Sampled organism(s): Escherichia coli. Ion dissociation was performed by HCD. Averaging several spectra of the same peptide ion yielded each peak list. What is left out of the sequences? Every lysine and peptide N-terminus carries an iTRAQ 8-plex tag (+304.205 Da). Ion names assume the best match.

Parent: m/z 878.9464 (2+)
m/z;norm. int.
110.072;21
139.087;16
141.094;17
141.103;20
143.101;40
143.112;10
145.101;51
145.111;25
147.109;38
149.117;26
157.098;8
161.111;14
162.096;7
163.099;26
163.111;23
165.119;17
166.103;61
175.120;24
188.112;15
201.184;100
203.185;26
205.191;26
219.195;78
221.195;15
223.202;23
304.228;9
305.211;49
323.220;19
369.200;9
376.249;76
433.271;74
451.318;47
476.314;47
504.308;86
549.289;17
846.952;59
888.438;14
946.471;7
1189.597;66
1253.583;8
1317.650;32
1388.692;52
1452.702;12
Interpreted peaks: 175.120 is y1, 369.200 is y3, 1253.583 is y12, 376.249 is b1, 433.271 is b2, 504.308 is b3, 1388.692 is b12, 549.289 is y5-CH4SO, 888.438 is y9-CH4SO, 1189.597 is y12-CH4SO, 1317.650 is y14-CH4SO, 476.314 is a3, 846.952 is p-CH4SO++, 110.072 is H immonium, 305.211 is intact tag
Best match: AGAPFGPGANPM(ox)HGR - 90%
Modified residues: oxidation on M12; Protein match: Formate acetyltransferase 1 (pflB, P09373); Position in protein: 626-640; Species: Escherichia coli; Residues whose order the peaks leave open: P4-M12, H13-G14